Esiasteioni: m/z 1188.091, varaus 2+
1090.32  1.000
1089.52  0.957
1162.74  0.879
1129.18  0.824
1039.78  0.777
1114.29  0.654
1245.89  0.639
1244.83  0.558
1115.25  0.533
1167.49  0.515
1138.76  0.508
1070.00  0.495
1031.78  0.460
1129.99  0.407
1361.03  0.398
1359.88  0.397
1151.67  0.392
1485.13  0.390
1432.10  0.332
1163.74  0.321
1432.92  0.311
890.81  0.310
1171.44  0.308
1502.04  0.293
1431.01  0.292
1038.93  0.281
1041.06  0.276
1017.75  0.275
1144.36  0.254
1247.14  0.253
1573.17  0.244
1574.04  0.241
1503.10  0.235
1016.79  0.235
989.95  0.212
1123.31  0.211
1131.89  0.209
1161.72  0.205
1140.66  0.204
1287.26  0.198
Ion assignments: 1244.83 y11, 1359.88 y12 +D, 1431.01 y13 +A, 1502.04 y14 +A, 1573.17 y15 +A, 1016.79 b10, 1131.89 y21++ or b11, 1361.03 y12 M+1, 1503.10 y14 M+1, 1574.04 y15 M+1
Matches:
1) LDDAFQLAAADPTQDLNTQLSK (60%)
2) none of these (40%)

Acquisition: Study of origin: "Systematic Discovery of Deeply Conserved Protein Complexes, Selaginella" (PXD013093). The sample derives from Selaginella moellendorffii. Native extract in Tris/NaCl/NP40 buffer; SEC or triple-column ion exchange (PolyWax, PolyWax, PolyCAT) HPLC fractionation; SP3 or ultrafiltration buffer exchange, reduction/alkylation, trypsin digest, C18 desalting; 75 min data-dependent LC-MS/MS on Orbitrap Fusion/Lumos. Conditions of this sample: run type: fraction series; material: green tissue; extract: native protein extract, size exclusion chromatography; fraction: SEC fraction 06. The peptides result from digestion with trypsin. Measurements were performed with Orbitrap Fusion Lumos as the instrument. Expect fragment mass errors of up to 0.5 m/z.